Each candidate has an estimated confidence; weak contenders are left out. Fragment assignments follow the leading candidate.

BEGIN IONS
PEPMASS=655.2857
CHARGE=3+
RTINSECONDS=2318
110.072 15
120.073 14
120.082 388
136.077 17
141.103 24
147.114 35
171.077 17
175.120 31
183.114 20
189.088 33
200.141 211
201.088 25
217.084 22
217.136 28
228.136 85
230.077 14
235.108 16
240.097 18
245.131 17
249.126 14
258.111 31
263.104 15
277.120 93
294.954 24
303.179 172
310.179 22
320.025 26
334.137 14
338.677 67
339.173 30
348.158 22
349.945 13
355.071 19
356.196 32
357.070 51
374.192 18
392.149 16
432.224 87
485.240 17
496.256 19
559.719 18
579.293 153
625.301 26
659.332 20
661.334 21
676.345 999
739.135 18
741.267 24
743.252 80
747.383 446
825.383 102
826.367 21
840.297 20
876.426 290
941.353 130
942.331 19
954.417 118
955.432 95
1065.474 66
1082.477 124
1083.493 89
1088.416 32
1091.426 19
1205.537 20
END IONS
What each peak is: immonium H (110.072); immonium F (120.082); y1 (175.120); int(EA) (201.088); int(PF-CO) (217.136); int(DF-CO) (235.108); int(PF) (245.131); int(FE-CO) (249.126); int(EQ) (258.111); int(DF) (263.104); int(FE) (277.120); y2 (303.179); y5 2+ (338.677); int(FEA) (348.158); y6 2+ (374.192); int(DFE) (392.149); y3 (432.224); y4 (579.293); y5 (676.345); y6 (747.383); y7 (876.426); b9 (941.353); b10 (1088.416)
Peptide: TPHC(+57.02)SGAN(+0.98)DFEAPFEQR
How sure: 0.99
Elemental formula: C83H118N24O30S
Calculated mass: 1962.8166 Da
Cleavages seen: 8 of 16
Protein: Homeobox protein Hox-C10 (HOXC10, Q9NYD6)
Protein positions: 161-177
Protein's organism: Homo sapiens
Measured neutral mass: 1962.835 Da

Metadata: The sample was obtained from Homo sapiens. Protease used: trypsin. The fragmentation method was HCD.